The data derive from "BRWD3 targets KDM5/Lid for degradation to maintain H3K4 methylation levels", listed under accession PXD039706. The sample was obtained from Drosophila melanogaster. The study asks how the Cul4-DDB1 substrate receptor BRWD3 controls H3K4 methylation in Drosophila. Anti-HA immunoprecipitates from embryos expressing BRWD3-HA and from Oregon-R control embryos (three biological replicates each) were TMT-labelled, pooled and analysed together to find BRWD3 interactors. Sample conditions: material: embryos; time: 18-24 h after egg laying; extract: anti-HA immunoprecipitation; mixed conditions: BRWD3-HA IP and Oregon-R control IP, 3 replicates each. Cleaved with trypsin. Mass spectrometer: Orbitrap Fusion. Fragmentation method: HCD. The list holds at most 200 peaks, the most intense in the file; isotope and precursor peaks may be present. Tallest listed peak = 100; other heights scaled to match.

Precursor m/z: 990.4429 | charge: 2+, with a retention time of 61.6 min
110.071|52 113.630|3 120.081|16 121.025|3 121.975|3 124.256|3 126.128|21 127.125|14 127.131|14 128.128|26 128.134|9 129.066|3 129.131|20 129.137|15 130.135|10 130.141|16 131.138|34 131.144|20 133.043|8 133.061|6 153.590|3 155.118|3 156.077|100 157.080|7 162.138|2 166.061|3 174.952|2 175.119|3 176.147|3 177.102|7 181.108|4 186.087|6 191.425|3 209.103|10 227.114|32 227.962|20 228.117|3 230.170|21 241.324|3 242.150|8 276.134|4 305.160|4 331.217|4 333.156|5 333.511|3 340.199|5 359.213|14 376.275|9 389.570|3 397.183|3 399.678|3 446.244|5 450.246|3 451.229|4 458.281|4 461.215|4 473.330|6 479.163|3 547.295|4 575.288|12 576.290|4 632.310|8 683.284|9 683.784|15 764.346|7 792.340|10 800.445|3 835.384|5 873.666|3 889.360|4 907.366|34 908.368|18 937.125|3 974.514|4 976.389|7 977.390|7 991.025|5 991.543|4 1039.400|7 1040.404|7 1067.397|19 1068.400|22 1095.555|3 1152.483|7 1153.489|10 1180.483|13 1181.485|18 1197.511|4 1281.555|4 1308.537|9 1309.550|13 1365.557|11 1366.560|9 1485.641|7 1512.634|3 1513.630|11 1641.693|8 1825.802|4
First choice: (+229.16)-ESEGC(+57.02)DC(+57.02)LQGFQLAH
Posterior probability: 0.99
Alternative assignments: n/a
Modified residues: a TMT 6/10/11-plex tag on the N-terminus, carbamidomethylation on C5 and carbamidomethylation on C7
Chemical formula: C79[13C]4H127N22[15N]O29S2
Mass error: -0.2 ppm
Intensity explained: 76%
Backbone bonds with an ion: 14 of 14
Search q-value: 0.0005
Source protein: Tubulin beta chain (betaTub97EF, Q9VAX7)
Peptide ends: one end was not made by the enzyme
Residues whose order the peaks leave open: none
Matched peaks:
  156.077 y1+
  227.114 y2+
  340.199 y3+
  359.213 b1+
  446.244 b2+
  575.288 b3+
  632.310 b4+
  792.340 b5+
  907.366 b6+
  1067.397 b7+
  1180.483 b8+
  1308.537 b9+
  1365.557 b10+
  1512.634 b11+
  209.103 y2-H2O+
  450.246 y4-H2O+
  451.229 y4-NH3+
  889.360 b6-H2O+
  331.217 a1+
  547.295 a3+
  764.346 a5+
  1039.400 a7+
  1152.483 a8+
  186.087 int(QG)
  242.150 int(LQ)
  276.134 int(FQ)
  333.156 int(QGF)
  461.215 int(QGFQ)
  110.071 Imm-H
  120.081 Imm-F
  133.043 Imm-C(cam)
  230.170 whole tag
  126.128 reporter
  127.125 reporter
  127.131 reporter
  128.128 reporter
  128.134 reporter
  129.131 reporter
  129.137 reporter
  130.135 reporter
  130.141 reporter
  131.138 reporter
  131.144 reporter
  157.080 y1+ isotope
  228.117 y2+ isotope
  576.290 b3+ isotope
  908.368 b6+ isotope
  1040.404 a7+ isotope
  1068.400 b7+ isotope
  1181.485 b8+ isotope
  1309.550 b9+ isotope
  1366.560 b10+ isotope